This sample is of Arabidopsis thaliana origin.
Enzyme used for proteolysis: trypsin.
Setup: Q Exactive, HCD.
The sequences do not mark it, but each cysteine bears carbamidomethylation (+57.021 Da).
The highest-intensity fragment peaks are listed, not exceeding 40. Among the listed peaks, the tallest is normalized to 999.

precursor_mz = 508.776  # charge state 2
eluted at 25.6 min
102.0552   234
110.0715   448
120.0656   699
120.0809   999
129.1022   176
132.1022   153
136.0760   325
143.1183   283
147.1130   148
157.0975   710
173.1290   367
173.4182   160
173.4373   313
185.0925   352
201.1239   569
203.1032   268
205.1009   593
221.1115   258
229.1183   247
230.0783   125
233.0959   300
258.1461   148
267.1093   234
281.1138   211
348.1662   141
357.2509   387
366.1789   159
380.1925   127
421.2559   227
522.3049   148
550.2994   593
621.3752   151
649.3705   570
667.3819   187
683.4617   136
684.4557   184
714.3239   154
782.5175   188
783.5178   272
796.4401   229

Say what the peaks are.
120.0656	y1+
221.1115	y2+
421.2559	b4+
550.2994	b5+
649.3705	b6+
796.4401	b7+
102.0552	y1-H2O+
203.1032	y2-H2O+
143.1183	a2+
522.3049	a5+
621.3752	a6+
348.1662	internal HEV-H2O
366.1789	internal HEV
380.1925	internal IHE
110.0715	H immonium
120.0809	F immonium

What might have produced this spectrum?
GLIHEVFTT
Certainty: secure, 99%